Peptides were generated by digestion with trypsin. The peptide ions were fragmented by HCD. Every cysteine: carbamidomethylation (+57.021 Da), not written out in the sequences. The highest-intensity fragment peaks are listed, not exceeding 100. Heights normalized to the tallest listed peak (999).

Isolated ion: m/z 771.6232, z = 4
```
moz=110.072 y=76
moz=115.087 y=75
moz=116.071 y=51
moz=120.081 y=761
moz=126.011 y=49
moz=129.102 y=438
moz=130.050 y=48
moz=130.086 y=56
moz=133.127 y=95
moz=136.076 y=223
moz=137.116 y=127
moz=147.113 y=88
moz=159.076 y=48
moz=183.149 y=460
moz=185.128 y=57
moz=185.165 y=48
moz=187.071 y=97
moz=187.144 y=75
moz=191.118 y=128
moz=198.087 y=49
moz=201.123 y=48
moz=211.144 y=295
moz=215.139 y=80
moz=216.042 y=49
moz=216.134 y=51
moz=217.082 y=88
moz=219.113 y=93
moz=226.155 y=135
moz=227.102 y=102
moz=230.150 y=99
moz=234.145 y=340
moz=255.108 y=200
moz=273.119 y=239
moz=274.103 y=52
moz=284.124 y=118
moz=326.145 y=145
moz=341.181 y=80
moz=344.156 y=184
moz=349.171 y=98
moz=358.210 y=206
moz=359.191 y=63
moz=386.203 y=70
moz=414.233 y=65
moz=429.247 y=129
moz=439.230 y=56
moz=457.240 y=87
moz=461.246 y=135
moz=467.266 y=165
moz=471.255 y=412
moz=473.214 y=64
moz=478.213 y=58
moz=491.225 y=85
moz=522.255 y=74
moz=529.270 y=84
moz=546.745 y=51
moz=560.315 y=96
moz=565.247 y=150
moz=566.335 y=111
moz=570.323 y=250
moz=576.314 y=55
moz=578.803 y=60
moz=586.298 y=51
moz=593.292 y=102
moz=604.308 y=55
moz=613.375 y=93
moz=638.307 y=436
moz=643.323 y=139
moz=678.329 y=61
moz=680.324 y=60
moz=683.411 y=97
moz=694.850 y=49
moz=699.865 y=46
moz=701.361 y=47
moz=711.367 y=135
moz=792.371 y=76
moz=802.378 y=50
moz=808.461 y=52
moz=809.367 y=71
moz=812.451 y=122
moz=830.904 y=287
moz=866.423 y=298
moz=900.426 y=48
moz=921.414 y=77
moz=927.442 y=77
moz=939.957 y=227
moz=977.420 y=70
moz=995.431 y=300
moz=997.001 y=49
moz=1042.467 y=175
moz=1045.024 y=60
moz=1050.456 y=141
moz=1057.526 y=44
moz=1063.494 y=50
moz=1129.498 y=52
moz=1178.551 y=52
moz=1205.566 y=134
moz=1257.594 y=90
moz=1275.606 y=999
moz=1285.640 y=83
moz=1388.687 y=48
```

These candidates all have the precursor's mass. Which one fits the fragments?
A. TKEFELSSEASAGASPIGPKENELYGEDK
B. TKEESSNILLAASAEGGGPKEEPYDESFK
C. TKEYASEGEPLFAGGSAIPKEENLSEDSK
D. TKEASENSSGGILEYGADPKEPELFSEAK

Option C, TKEYASEGEPLFAGGSAIPKEENLSEDSK.

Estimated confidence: 0.99
Ion assignments:
147.113 y1+
234.145 y2+
349.171 y3+
478.213 y4+
565.247 y5+
678.329 y6+
792.371 y7+
921.414 y8+
1050.456 y9+
1178.551 y10+
1275.606 y11+
638.307 y11++
1388.687 y12+
694.850 y12++
830.904 y16++
866.423 y17++
939.957 y18++
1045.024 y20++
230.150 b2+
359.191 b3+
522.255 b4+
593.292 b5+
680.324 b6+
809.367 b7+
995.431 b9+
546.745 b10++
1205.566 b11+
129.102 y1-H2O+
130.086 y1-NH3+
216.134 y2-H2O+
1257.594 y11-H2O+
341.181 b3-H2O+
977.420 b9-H2O+
159.076 AS internal
183.149 PL-CO internal
185.128 AI internal
187.071 EG internal
191.118 FA-CO internal
201.123 LS internal
211.144 PL internal
217.082 SE internal
219.113 FA internal
226.155 PK internal
227.102 EP internal
273.119 AGGS internal
274.103 SEG internal
284.124 GEP internal
358.210 PLF internal
429.247 PLFA internal
711.367 PKEENL internal
120.081 imm F
136.076 imm Y